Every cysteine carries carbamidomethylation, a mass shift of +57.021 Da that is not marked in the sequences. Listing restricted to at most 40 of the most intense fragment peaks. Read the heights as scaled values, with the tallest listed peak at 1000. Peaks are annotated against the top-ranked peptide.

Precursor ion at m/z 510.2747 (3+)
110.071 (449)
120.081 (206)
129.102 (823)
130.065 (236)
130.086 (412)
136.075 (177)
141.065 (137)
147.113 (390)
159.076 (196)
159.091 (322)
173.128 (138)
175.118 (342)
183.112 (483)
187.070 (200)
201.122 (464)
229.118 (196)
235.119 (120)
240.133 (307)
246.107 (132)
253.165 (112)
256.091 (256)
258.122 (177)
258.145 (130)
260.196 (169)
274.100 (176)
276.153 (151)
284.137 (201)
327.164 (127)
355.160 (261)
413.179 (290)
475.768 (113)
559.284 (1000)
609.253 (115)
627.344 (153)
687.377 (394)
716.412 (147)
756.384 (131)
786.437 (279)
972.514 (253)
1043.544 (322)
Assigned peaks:
- y4, 559.284
- y1-H2O, 129.102
- a2, 201.122
- y1-NH3, 130.086
- y5, 687.377
- y1, 147.113
- y8, 1043.544
- imm. W, 159.091
- int(PWE), 413.179
- y6, 786.437
- int(DGT-H2O), 256.091
- y7, 972.514
- y2-NH3^2, 130.065
- b2, 229.118
- int(DGT), 274.100
- b11^2, 627.344
- y2, 276.153
- a3, 258.145
Match: LDGTVAWVKPWEK
Probability: 99%
Chemical formula: C73H109N17O19 | Theoretical neutral mass: 1527.8086 Da | Error: -4.1 ppm | Explained intensity: 58% | Cleavages seen: 8 of 12 | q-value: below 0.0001 | Organism: Nitrospira moscoviensis | Measured neutral mass: 1527.802 Da | Order taken from the database: L1-D2, G3-V5, P10-W11

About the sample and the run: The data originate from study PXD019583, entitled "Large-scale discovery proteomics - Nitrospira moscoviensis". Sample origin: Nitrospira moscoviensis. Recorded for this sample: run type: fraction series; strain: M-1; genome: NZ_CP011801.1; material: cells; medium: NOB mineral salts medium with nitrite; setting: membrane bioreactor, steady state; extract: soluble protein fraction, high pH reversed-phase fractionated; fraction: high pH fraction 8. Protease: trypsin. Instrument: Q Exactive.